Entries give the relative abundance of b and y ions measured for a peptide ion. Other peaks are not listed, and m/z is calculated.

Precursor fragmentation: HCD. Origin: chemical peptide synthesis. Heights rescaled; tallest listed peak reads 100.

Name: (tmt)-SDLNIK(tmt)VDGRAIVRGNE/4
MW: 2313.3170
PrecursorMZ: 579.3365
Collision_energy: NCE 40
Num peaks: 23
148.060 4 y1
317.202 2 b1
432.229 17 b2
475.226 1 y4
486.273 100 y9++
519.644 3 b10+++
543.323 6 b11+++
545.313 6 b3
552.663 1 y13+++
565.353 13 b6++
574.294 5 y5
581.017 2 b12+++
614.040 3 b13+++
614.887 4 b7++
628.372 6 y15+++
659.356 12 b4
666.715 1 y16+++
672.400 53 b8++
687.378 4 y6
700.911 2 b9++
758.416 8 y7
772.440 3 b5
971.538 1 y9

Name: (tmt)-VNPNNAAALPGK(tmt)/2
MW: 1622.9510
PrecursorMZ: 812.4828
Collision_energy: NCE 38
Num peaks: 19
329.239 27 b1
376.276 13 y1
433.297 4 y2
443.282 40 b2
530.350 100 y3
540.334 3 b3
643.434 17 y4
654.377 4 b4
714.471 11 y5
768.420 9 b5
785.508 9 y6
839.457 10 b6
856.545 5 y7
910.494 13 b7
970.588 3 y8
981.531 19 b8
1094.616 14 b9
1181.684 7 y10
1295.727 3 y11

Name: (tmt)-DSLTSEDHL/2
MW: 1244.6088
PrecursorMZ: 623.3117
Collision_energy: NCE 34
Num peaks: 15
132.102 2 y1
269.161 41 y2
345.197 28 b1
384.188 13 y3
432.229 10 b2
513.230 1 y4
545.313 20 b3
557.764 42 b8++
600.262 2 y5
646.361 21 b4
733.393 12 b5
862.436 19 b6
901.426 3 y8
977.462 100 b7
1114.521 1 b8

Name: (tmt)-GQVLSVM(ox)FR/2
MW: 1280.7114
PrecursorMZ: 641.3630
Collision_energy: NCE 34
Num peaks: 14
175.119 100 y1
287.192 38 b1
322.187 29 y2
415.250 54 b2
514.319 64 b3
627.403 83 b4
655.323 12 y5
714.435 84 b5
768.407 20 y6
813.503 79 b6
867.476 15 y7
960.539 29 b7
995.534 7 y8
1107.607 8 b8

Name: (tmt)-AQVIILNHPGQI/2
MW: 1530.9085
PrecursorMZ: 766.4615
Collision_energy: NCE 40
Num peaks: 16
260.160 8 y2
301.207 21 b1
317.182 8 y3
414.235 31 y4
429.266 49 b2
528.334 75 b3
551.294 2 y5
559.848 5 b8++
636.885 4 b10++
641.418 100 b4
665.337 1 y6
700.914 1 b11++
754.502 71 b5
867.586 35 b6
981.629 30 b7
1118.688 2 b8

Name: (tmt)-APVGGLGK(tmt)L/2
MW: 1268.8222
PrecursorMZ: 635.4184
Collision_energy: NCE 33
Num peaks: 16
301.207 100 b1
398.260 3 b2
485.318 19 y8++
489.360 3 y2
497.328 8 b3
546.381 12 y3
554.350 4 b4
569.871 15 b8++
611.371 3 b5
659.465 4 y4
716.487 6 y5
724.456 4 b6
773.508 17 y6
781.477 1 b7
872.577 4 y7
969.629 56 y8

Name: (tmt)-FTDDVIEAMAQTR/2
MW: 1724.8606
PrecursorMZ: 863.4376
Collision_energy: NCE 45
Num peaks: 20
175.119 48 y1
276.167 12 y2
377.239 29 b1
404.225 7 y3
475.262 11 y4
478.286 9 b2
593.313 25 b3
606.303 6 y5
677.340 25 y6
708.340 100 b4
806.383 7 y7
807.409 54 b5
919.467 6 y8
920.493 17 b6
1018.535 14 y9
1049.535 13 b7
1120.572 6 b8
1133.562 8 y10
1248.589 2 y11
1349.637 2 y12

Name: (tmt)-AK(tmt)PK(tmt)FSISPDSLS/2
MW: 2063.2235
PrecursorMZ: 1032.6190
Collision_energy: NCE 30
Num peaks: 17
301.207 3 b1
518.246 8 y5
605.278 5 y6
658.465 17 b2
673.942 8 b6++
730.484 27 b7++
774.000 48 b8++
880.040 100 b10++
882.519 5 y12++
923.556 31 b11++
980.098 49 b12++
1112.776 2 b4
1259.844 2 b5
1346.876 2 b6
1406.773 11 y11
1459.960 4 b7
1546.992 6 b8

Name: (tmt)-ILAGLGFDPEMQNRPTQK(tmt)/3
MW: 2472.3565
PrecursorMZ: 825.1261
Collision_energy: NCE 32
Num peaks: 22
343.254 13 b1
376.276 3 y1
456.338 10 b2
527.375 8 b3
584.397 4 b4
616.343 10 y8++
697.481 6 b5
702.435 7 y4
729.390 100 y10++
754.502 3 b6
786.904 2 y11++
860.438 2 y12++
886.472 2 b14++
888.949 6 y13++
901.571 2 b7
945.491 2 y14++
974.001 7 y15++
1009.520 7 y16++
1016.598 32 b8
1066.062 8 y17++
1242.693 2 b10
1457.773 2 y10

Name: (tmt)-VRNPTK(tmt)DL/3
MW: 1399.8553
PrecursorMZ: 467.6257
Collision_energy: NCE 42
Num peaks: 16
132.102 14 y1
243.174 100 b2++
247.129 6 y2
300.195 38 b3++
329.239 38 b1
348.721 5 b4++
399.245 17 b5++
401.747 9 y5++
485.340 30 b2
536.819 9 y7++
599.383 17 b3
604.387 67 y3
705.434 36 y4
797.483 19 b5
802.487 45 y5
916.530 9 y6